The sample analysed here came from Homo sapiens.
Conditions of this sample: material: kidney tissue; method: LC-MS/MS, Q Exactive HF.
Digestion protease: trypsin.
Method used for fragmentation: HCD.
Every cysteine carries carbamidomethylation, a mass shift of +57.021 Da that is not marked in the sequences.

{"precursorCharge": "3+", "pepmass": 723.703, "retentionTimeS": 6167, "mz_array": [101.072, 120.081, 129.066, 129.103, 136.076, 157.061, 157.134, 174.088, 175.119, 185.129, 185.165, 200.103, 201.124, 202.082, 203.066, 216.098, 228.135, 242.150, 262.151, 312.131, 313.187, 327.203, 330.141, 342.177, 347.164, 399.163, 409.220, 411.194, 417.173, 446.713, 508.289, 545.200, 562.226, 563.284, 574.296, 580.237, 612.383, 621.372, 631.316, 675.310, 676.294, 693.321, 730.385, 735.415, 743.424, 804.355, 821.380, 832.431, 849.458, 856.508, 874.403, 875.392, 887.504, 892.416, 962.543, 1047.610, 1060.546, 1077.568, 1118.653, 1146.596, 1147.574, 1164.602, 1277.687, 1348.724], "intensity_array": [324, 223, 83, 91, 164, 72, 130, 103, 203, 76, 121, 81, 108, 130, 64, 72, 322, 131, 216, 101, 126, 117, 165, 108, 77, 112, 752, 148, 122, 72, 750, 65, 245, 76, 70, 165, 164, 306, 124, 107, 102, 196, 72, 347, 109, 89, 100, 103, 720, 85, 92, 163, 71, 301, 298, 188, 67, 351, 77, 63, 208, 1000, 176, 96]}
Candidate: NSQSYIQAISDLNNLVFSR, 0.99
Modified residues: none; Chemical formula: C94H149N27O32; Explained intensity: 86%; Protein: Cytochrome P450 4A11 (CYP4A11, Q02928); Position in protein: 213-231; Species: Homo sapiens
Fragment annotation: 101.072 -> Imm-Q; 120.081 -> Imm-F; 136.076 -> Imm-Y; 157.134 -> int AI-CO; 174.088 -> a2; 175.119 -> y1; 185.129 -> int AI; 200.103 -> int QA; 201.124 -> int IS; 202.082 -> b2; 203.066 -> int SD; 216.098 -> int SQ; 228.135 -> int LN; 242.150 -> int IQ; 262.151 -> y2; 312.131 -> b3-H2O; 313.187 -> int IQA; 327.203 -> int NLV; 330.141 -> b3; 342.177 -> int LNN; 399.163 -> b4-H2O; 409.220 -> y3; 417.173 -> b4; 508.289 -> y4; 562.226 -> b5-H2O; 574.296 -> y10-NH3++; 580.237 -> b5; 621.372 -> y5; 675.310 -> b6-H2O; 676.294 -> b6-NH3; 693.321 -> b6; 730.385 -> y13-NH3++; 735.415 -> y6; 804.355 -> b7-NH3; 821.380 -> b7; 832.431 -> y7-NH3; 849.458 -> y7; 874.403 -> b8-H2O; 875.392 -> b8-NH3; 892.416 -> b8; 962.543 -> y8; 1060.546 -> y9-NH3; 1077.568 -> y9; 1146.596 -> y10-H2O; 1147.574 -> y10-NH3; 1164.602 -> y10; 1277.687 -> y11; 1348.724 -> y12